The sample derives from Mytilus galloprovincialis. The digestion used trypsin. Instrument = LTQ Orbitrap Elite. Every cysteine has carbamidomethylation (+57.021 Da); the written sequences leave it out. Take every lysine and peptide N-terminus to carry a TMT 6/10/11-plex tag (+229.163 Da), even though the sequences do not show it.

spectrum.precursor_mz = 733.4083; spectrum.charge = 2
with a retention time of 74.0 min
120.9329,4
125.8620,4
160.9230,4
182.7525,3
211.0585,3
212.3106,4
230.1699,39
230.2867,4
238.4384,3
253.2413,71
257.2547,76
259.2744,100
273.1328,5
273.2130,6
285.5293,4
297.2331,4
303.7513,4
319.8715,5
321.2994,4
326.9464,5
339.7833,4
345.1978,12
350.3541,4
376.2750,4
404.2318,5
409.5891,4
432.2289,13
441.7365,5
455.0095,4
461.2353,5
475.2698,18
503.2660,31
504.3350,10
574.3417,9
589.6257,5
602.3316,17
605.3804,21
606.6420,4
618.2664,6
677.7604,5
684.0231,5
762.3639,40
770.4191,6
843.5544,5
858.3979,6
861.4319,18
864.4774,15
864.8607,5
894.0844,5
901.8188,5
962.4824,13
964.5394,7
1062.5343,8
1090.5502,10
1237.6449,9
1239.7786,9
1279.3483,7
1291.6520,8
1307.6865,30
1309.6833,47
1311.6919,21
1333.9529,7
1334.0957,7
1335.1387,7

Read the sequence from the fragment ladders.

Precursor m/z = 733.4083, charge = 2+, neutral mass = 1464.802 Da.

y series | from C-terminus | start H2O + H+ (19.018):
y1 376.2750: +357.2572 = K(+229.16)
y2 504.3350: +128.0600 = Q
y3 605.3804: +101.0454 = T
y5 864.4774: +259.0970 = possibly C(+57.02) + V, or M + Q (order not shown)
Intact peptide (MH+) less the final y ion: 601.33 = tentatively W + W, after taking off the terminal +229.16

The b ions, taken from the N-terminus, build up from a proton (1.007):
b1 345.1978: +344.1905 = D with the terminal +229.16
b2 432.2289: +87.0311 = S
b3 503.2660: +71.0371 = A
b4 602.3316: +99.0656 = V
b5 762.3639: +160.0323 = C(+57.02)
b6 861.4319: +99.0680 = V
b7 962.4824: +101.0505 = T
b8 1090.5502: +128.0678 = Q
Delta (MH+ - H2O - last b): 357.25 = K(+229.16)

The peptide DSAVCVTQK is the match, with a theoretical mass of 1464.801 Da.

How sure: firm, 99%
Assigned peaks: {"y1 +K": 376.2750, "y2 +Q": 504.3350, "y3 +T": 605.3804, "y5 +CV": 864.4774, "b1 +D": 345.1978, "b2 +S": 432.2289, "b3 +A": 503.2660, "b4 +V": 602.3316, "b5 +C": 762.3639, "b6 +V": 861.4319, "b7 +T": 962.4824, "b8 +Q": 1090.5502, "a2": 404.2318, "a3": 475.2698, "a4": 574.3417, "tag ion": 230.1699}